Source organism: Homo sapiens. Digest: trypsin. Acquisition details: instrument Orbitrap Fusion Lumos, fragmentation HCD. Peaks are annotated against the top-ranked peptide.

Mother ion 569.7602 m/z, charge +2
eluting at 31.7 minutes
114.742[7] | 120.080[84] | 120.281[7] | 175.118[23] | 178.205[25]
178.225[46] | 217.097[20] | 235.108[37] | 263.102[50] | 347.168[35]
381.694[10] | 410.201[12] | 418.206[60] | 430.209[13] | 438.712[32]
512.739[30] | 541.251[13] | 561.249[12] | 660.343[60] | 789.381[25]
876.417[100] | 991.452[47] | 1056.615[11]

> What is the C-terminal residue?
That is arginine (R).

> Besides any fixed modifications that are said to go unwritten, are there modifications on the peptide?
Yes. To be listed: a diglycine remnant of ubiquitin on K5.

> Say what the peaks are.
* 175.118 = y1
* 347.168 = y3
* 418.206 = y4
* 660.343 = y5
* 789.381 = y6
* 876.417 = y7
* 438.712 = y7^2
* 991.452 = y8
* 263.102 = b2
* 235.108 = a2
* 561.249 = prec-NH3^2
* 120.080 = imm F

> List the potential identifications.
FDSEK(gg)AGDR (secure, 99%)

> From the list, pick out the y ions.
y1, y3, y4, y5, y6, y7 and y8.

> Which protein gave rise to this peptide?
26S proteasome regulatory subunit 6A (PSMC3, P17980), residues 296 to 304.

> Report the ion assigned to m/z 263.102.
The identity of the m/z 263.102 peak is b2: the first 2 residues (FD), charge 1+.

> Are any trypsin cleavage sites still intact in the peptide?
No missed cleavages.